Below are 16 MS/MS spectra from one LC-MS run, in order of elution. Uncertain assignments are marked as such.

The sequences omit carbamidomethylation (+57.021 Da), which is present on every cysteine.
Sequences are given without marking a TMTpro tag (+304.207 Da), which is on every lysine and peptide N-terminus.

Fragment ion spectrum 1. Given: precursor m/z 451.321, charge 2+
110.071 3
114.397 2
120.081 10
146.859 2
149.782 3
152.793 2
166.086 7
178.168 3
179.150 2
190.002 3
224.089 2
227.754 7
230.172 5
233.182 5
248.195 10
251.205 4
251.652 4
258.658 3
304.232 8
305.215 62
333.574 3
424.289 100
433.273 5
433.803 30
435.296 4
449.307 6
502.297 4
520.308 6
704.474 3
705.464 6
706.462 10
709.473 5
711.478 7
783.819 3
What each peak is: no assignments
Sequence: unidentified

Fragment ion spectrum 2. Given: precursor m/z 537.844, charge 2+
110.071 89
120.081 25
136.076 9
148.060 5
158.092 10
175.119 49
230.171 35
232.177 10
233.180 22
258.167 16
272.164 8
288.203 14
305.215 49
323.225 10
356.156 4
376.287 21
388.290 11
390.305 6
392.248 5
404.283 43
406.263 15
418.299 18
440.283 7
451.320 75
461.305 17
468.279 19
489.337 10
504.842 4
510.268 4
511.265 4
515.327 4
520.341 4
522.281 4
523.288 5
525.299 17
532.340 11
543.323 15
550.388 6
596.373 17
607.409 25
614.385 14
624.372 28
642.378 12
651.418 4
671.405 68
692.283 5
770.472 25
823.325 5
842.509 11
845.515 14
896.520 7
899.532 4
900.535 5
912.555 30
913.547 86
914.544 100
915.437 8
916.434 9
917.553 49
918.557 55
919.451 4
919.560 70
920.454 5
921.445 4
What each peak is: no assignments
Sequence: no peptide assigned

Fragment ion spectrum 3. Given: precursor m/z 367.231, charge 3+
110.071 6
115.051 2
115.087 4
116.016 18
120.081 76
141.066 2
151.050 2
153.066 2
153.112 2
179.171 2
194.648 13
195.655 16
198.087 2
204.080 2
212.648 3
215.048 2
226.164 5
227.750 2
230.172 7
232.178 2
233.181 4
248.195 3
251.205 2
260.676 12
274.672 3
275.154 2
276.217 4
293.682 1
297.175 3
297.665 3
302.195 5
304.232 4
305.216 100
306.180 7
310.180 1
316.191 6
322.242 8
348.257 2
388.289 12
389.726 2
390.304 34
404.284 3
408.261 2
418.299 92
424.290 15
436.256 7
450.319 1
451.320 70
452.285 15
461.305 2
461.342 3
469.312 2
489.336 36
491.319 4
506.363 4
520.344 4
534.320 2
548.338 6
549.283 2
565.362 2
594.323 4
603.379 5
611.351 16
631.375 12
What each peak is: no assignments
Sequence: no peptide assigned

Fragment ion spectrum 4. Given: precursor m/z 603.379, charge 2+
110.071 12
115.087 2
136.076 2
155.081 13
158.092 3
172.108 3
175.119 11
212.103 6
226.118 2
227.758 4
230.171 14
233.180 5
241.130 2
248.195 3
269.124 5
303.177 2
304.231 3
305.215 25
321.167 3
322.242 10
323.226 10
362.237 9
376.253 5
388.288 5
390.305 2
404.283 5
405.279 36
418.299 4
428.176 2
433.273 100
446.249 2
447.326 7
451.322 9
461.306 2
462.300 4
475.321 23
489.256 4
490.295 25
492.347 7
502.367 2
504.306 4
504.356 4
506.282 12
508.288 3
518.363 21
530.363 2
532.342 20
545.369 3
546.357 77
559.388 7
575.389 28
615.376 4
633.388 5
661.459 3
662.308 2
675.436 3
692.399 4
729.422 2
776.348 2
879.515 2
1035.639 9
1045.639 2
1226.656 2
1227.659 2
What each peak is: no assignments
Sequence: none found

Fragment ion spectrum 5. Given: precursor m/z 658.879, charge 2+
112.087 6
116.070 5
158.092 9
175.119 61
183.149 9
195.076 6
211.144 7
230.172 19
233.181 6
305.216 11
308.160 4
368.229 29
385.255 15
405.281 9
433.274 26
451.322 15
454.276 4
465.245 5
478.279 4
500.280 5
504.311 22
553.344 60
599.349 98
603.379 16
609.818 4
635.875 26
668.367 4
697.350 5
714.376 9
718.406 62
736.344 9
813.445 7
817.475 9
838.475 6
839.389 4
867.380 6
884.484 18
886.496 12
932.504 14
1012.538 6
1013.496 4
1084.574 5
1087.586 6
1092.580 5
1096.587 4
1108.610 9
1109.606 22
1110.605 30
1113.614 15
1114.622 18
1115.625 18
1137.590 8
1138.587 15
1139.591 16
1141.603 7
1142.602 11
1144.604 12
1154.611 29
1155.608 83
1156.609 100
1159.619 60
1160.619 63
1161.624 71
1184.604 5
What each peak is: no assignments
Sequence: no reliable match

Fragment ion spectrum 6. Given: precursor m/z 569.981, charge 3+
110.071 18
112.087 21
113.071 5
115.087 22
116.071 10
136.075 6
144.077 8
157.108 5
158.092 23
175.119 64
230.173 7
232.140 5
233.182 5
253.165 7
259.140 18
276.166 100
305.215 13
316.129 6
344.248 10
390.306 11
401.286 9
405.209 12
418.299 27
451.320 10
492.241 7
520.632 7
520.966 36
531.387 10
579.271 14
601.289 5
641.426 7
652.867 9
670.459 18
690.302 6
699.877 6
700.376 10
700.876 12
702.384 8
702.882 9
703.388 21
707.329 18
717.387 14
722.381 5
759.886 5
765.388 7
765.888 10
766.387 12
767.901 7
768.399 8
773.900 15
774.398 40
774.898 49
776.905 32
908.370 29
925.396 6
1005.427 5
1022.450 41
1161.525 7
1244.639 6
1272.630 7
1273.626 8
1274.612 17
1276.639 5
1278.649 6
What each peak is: no assignments
Sequence: not identified

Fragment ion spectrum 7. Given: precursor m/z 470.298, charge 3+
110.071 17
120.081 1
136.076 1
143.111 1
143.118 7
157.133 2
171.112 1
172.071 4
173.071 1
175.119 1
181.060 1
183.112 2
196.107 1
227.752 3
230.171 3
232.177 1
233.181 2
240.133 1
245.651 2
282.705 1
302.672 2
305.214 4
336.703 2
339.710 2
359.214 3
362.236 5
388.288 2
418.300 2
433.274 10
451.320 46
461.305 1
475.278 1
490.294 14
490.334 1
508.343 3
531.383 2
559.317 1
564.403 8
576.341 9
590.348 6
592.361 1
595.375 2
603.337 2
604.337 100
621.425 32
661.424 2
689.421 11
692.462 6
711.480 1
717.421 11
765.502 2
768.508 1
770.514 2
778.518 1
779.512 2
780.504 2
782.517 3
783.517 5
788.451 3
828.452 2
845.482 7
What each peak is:
y1 +K	451.32
y2 +L	564.40
y2++	282.71
y4 +GA	692.46
b1 +Q	433.27
b2 +G	490.29
b4 +RA	717.42
b4++	359.21
b6 +GA	845.48
b6-NH3	828.45
cleaved tag	305.21
Sequence: QGRAGALK, unlikely

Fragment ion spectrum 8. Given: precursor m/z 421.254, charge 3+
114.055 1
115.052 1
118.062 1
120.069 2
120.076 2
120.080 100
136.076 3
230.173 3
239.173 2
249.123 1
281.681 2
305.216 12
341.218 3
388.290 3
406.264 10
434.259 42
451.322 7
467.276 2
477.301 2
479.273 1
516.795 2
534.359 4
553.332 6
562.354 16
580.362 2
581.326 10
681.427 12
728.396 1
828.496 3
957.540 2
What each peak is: no assignments
Sequence: none found

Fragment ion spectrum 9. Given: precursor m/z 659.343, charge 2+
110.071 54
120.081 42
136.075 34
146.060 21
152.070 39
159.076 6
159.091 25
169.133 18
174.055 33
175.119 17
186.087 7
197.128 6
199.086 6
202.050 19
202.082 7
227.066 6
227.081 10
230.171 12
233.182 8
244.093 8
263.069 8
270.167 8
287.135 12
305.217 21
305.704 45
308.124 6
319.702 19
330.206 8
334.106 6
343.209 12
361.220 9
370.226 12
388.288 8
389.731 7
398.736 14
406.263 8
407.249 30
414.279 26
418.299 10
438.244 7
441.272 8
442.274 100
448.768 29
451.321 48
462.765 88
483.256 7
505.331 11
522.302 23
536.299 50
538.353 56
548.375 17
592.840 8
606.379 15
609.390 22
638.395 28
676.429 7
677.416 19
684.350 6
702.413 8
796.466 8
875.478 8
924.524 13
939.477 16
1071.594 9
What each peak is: no assignments
Sequence: unidentified

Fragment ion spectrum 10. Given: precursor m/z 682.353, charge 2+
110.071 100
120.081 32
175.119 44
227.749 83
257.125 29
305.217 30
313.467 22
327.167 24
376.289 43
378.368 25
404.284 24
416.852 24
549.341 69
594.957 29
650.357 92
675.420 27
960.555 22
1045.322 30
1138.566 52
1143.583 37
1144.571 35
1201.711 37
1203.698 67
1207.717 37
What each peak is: no assignments
Sequence: no reliable match

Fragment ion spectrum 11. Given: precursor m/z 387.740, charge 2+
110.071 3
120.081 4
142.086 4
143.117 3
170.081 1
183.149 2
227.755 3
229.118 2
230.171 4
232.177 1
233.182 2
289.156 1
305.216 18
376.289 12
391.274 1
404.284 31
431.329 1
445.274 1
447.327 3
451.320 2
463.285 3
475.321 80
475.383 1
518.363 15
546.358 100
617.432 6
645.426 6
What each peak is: no assignments
Sequence: none found

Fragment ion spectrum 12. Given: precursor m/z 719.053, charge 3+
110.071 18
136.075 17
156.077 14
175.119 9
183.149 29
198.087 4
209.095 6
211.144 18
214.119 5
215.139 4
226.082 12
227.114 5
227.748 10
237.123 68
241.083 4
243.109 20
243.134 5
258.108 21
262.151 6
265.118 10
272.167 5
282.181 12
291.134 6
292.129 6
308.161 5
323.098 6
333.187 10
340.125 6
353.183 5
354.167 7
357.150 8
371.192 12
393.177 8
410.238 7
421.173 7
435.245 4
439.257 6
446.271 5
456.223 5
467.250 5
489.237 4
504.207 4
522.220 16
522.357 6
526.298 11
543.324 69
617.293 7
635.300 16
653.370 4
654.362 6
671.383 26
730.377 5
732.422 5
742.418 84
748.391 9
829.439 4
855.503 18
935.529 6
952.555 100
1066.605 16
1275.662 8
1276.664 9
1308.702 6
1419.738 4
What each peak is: no assignments
Sequence: unknown

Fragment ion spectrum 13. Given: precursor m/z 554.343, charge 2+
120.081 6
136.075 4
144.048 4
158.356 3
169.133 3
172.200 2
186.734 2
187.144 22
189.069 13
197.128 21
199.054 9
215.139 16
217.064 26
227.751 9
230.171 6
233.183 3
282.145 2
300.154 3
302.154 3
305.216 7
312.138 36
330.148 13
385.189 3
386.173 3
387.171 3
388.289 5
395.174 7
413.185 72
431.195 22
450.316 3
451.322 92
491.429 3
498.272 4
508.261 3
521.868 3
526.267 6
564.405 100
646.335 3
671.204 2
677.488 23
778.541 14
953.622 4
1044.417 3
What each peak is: no assignments
Sequence: not identified

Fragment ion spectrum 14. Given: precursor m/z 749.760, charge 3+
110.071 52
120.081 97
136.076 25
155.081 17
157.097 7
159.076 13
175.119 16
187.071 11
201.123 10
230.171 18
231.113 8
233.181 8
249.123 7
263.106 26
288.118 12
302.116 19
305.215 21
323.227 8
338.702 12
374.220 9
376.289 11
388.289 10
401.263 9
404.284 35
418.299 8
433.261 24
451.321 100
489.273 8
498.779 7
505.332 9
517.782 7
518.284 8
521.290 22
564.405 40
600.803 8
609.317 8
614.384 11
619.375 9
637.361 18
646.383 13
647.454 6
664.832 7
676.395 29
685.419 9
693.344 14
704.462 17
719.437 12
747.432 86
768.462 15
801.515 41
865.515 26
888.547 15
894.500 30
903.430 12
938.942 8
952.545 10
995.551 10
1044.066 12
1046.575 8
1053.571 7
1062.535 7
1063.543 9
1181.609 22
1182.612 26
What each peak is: no assignments
Sequence: unassigned

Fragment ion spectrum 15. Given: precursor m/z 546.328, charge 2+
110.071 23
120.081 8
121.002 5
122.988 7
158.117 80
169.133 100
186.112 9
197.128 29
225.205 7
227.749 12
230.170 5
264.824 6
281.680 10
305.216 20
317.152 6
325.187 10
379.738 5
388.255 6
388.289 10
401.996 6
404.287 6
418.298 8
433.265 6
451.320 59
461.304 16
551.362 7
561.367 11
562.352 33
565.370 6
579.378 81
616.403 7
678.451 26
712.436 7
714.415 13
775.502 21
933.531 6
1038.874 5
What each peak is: no assignments
Sequence: none found

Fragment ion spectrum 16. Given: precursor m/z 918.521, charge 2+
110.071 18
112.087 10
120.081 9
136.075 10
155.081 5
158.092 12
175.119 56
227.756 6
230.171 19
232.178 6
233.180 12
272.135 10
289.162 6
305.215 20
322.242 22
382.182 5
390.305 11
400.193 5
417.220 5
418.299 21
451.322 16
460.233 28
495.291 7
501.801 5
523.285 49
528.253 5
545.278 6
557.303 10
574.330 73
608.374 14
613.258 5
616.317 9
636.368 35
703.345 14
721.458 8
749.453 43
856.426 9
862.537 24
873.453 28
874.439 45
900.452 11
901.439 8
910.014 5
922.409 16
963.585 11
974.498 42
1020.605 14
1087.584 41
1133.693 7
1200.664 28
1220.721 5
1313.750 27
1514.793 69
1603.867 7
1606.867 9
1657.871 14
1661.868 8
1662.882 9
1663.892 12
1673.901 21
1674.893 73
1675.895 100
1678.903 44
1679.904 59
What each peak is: no assignments
Sequence: not identified

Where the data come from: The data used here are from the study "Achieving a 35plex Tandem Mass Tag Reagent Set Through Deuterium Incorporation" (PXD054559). Sample species: Homo sapiens. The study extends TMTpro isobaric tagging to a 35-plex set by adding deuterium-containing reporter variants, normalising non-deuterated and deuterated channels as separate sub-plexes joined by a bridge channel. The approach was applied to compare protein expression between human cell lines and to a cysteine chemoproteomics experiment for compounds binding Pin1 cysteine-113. Sample conditions: material: cells. Proteolytic enzyme: trypsin. Fragmentation type: HCD.